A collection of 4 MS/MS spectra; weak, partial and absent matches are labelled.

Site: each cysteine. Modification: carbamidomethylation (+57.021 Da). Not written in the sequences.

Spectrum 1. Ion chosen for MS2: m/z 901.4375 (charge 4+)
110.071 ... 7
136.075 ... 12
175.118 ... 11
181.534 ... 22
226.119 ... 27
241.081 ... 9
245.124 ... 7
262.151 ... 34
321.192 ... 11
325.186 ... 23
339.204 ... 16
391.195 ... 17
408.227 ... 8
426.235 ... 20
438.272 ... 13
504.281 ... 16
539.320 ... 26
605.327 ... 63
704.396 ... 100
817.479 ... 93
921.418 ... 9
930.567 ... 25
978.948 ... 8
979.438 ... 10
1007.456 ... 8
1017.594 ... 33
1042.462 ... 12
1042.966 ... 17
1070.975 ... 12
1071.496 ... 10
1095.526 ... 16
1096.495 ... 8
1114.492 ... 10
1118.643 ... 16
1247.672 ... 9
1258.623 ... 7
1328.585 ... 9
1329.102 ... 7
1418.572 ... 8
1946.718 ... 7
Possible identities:
* IPQVTPADSGEYVCHVSN[+0.9840]GAGSQETSLIVTIESR | 75%
* none of these | 25%
Precursor neutral mass: 3601.721 Da
Fragment annotation: 175.118 (y1), 262.151 (y2), 391.195 (y3), 504.281 (y4), 605.327 (y5), 704.396 (y6), 817.479 (y7), 930.567 (y8), 1017.594 (y9), 1118.643 (y10), 1247.672 (y11), 339.204 (b3), 438.272 (b4), 539.320 (b5), 1095.526 (b11), 1042.462 (b20^2), 1070.975 (b21^2), 1114.492 (b22^2), 245.124 (y2-NH3), 321.192 (b3-H2O), 1328.585 (b26-NH3^2), 226.119 (int. PQ), 325.186 (int. PQV), 426.235 (int. PQVT), 110.071 (Imm-H), 136.075 (Imm-Y), 1042.966 (b20^2 M+1)

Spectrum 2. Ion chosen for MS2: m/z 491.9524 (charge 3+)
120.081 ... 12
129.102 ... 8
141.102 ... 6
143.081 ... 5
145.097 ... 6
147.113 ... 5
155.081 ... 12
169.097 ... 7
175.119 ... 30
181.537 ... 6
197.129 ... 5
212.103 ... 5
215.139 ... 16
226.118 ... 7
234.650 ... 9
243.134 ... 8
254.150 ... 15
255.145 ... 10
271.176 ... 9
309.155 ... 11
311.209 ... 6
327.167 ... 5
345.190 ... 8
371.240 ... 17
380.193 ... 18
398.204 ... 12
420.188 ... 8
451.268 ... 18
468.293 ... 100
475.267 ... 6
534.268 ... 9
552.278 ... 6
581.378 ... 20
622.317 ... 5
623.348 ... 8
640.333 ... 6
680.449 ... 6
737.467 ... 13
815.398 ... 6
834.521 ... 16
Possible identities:
* IEPAGTAPGVIPPVR | 99%
Precursor neutral mass: 1472.835 Da
Specificity: one end was not made by the enzyme
Residues the ladder does not order: I1-E2, P3-A7, P13-V14
Fragment annotation: 175.119 (y1), 371.240 (y3), 468.293 (y4), 234.650 (y4^2), 581.378 (y5), 680.449 (y6), 737.467 (y7), 834.521 (y8), 243.134 (b2), 640.333 (b7), 451.268 (y4-NH3), 622.317 (b7-H2O), 215.139 (a2), 141.102 (int. PA-CO), 155.081 (int. PG), 169.097 (int. PA), 197.129 (int. PV), 226.118 (int. PAG), 254.150 (int. PGV), 327.167 (int. PAGT), 398.204 (int. PAGTA)

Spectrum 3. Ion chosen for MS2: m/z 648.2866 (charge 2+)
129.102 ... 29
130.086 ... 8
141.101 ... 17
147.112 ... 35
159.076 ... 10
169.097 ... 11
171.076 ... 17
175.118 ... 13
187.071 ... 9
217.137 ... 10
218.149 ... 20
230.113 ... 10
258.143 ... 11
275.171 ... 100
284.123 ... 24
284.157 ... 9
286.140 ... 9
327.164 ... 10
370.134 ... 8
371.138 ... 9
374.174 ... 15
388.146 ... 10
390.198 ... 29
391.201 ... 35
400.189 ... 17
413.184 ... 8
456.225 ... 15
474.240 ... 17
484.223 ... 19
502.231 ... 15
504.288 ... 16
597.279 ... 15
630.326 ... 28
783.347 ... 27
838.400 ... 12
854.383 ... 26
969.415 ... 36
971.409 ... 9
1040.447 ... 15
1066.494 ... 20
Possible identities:
* ASPADAGEYVCR | 99%
Precursor neutral mass: 1294.559 Da
Specificity: one end was not made by the enzyme
Residues the ladder does not order: A1-S2, G7-E8, Y9-C11
Fragment annotation: 175.118 (y1), 597.279 (y4), 783.347 (y6), 854.383 (y7), 969.415 (y8), 1040.447 (y9), 159.076 (b2), 327.164 (b4), 284.123 (int. PAD)

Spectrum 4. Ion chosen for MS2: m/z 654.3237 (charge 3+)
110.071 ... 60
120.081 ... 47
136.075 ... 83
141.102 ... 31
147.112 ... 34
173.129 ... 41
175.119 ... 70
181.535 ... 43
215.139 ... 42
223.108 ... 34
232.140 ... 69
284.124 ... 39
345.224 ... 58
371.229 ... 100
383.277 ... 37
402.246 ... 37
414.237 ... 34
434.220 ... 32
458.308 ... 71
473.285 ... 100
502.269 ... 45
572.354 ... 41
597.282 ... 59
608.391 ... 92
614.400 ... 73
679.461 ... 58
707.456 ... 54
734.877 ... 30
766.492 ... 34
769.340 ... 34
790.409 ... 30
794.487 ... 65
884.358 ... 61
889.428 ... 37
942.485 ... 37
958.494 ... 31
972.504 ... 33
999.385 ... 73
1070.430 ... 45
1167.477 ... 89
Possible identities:
* LRLPQVSPADS[+27.9949]GDYVCR | 90%
Precursor neutral mass: 1959.949 Da
Residues the ladder does not order: L1-L3, P4-Q5, G12-D13, V15-C16
Fragment annotation: 175.119 (y1), 434.220 (y3), 597.282 (y4), 769.340 (y6), 884.358 (y7), 999.385 (y8), 1070.430 (y9), 1167.477 (y10), 383.277 (b3), 608.391 (b5), 707.456 (b6), 794.487 (b7), 345.224 (b6-H2O^2), 473.285 (b9-NH3^2), 679.461 (a6), 766.492 (a7), 284.124 (int. PAD), 136.075 (Imm-Y)

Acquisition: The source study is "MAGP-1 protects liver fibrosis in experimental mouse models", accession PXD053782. organism=Mus musculus. The sample: material: liver extracellular matrix scaffold; genotype: wild type (Mfap2+/+ littermate); treatment: carbon tetrachloride (CCl4) injection; time: 8 weeks of CCl4; extract: decellularized insoluble matrix, in-solution digest. Protease for the digest: trypsin. Instrument: LTQ Orbitrap Elite, HCD.